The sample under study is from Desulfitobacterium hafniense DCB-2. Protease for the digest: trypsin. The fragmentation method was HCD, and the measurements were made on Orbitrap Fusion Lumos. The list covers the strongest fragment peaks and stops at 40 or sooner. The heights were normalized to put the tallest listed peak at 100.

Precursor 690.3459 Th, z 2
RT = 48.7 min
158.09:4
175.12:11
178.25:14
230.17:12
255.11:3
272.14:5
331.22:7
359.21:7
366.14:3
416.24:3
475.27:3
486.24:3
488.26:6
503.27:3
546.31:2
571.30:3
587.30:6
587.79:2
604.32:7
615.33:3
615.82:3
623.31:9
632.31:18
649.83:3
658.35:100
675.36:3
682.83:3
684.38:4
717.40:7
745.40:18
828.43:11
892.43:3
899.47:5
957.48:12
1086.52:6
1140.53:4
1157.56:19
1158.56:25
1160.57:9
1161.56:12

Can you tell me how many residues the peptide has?
Number of residues: 10.

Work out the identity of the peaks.
175.12: y1 +R, 488.26: y4 +AQN, 359.21: b1 +[+229.1629]-E, 416.24: b2 +G, 503.27: b3 +S, 632.31: b4 +E, 745.40: b5 +L, 892.43: b6 +M[+15.9949], 158.09: y1-NH3, 272.14: y2-NH3, 571.30: y5-CH4SO, 684.38: y6-CH4SO, 957.48: y9-CH4SO, 828.43: b6-CH4SO, 899.47: b7-CH4SO, 331.22: a1, 475.27: a3, 604.32: a4, 717.40: a5, 658.35: precursor-CH4SO^2, 230.17: intact tag

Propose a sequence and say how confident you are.
- [+229.1629]-EGSELM[+15.9949]AQNR | 0.99

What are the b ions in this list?
b1, b2, b3, b4, b5 and b6.

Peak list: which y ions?
y1 and y4.

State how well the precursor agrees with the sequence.
The expected m/z is 690.3430, making the error +4.3 ppm.